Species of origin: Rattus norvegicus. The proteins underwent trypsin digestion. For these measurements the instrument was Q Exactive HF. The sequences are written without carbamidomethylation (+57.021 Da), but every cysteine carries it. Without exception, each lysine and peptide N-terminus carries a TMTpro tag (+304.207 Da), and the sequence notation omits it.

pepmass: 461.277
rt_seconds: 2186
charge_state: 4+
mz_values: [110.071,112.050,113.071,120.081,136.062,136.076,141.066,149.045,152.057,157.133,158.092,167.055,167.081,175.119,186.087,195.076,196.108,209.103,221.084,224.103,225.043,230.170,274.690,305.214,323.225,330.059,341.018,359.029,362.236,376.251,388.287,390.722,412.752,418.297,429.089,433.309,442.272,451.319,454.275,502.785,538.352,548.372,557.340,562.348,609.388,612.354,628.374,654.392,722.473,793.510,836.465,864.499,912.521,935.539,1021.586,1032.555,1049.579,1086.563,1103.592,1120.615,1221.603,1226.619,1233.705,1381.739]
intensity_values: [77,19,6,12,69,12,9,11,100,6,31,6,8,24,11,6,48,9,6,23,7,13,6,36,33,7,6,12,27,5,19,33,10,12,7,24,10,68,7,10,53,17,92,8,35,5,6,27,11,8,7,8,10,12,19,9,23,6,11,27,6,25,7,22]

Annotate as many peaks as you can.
{"immonium H": 110.071, "cleaved tag": 305.214, "y1-H2O": 433.309, "y1": 451.319, "y2": 538.352, "y3": 609.388, "y4": 722.473, "y5": 793.510, "b6": 912.521, "a7": 1021.586, "b7-NH3": 1032.555, "b7": 1049.579, "b8-NH3": 1103.592, "b8": 1120.615, "b9": 1233.705}

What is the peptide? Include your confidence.
#1 NAVSVHHALASK	0.99

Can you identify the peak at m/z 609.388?
Identity of m/z 609.388: y3 - the last 3 residues (ASK), charge 1+.